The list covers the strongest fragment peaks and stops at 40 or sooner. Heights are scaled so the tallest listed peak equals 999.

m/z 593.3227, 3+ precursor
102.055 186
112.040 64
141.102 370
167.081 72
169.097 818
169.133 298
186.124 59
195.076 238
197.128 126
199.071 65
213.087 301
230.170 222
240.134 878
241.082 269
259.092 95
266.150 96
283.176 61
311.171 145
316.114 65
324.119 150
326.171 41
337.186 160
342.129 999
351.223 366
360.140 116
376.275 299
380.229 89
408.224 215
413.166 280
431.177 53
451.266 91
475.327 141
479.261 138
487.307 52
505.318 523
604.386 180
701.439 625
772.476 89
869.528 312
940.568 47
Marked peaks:
376.28,y1 +K(tmt)
505.32,y2 +E
604.39,y3 +V
701.44,y4 +P
351.22,y4^2+
772.48,y5 +A
869.53,y6 +P
940.57,y7 +A
259.09,b2 +(ac)-SE
360.14,b3 +T
431.18,b4 +A
487.31,y2-18
241.08,b2-18
342.13,b3-18
413.17,b4-18
102.06,a1
141.10,internal-AP-28
169.10,internal-AP
169.13,internal-PV-28
197.13,internal-PV
240.13,internal-APA
266.15,internal-PAP
311.17,internal-APAA
326.17,internal-PVE
337.19,internal-PAAP
408.22,internal-PAAPA
479.26,internal-PAAPAA
230.17,intact tag
Possible identities: {"(ac)-SETAPAAPAAPAPVEK(tmt)": "very strong"}
Modifications: acetylation on the N-terminus and a TMT 6/10/11-plex tag on K16 | Monoisotopic mass: 1776.9461 Da | Explained intensity: 85% | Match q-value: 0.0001 | Taxon: Mus musculus

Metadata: Taxon: Mus musculus. Sample details: material: CD4+ T cell blasts; extract: streptavidin affinity purification; mixed: p110δ-AviTag vs control pull-down, unstimulated vs TCR-stimulated. Enzymatic digestion was performed using trypsin. Instrument: Q Exactive Plus, HCD.